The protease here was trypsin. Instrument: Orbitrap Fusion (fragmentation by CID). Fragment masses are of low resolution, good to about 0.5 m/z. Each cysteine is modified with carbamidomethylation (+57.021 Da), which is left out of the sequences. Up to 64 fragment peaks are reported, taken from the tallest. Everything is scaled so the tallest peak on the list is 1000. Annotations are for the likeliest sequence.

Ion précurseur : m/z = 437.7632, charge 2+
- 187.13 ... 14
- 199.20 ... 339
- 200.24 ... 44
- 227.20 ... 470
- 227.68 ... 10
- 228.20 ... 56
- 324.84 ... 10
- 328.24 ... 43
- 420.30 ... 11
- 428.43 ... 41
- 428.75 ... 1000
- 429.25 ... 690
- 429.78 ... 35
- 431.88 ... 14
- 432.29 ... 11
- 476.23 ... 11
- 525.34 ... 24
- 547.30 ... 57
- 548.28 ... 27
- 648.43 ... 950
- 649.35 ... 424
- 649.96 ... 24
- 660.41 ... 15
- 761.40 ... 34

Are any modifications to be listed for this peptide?
No, none to report.

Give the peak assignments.
mz,ion
547.30,y5
648.43,y6
761.40,y7
227.20,b2
328.24,b3
199.20,a2
428.75,precursor-H2O²⁺
548.28,y5 M+1
649.35,y6 M+1

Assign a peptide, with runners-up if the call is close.
LLTADLTK
Conf.: 99%

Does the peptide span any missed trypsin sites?
No, none.

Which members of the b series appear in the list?
b2 and b3.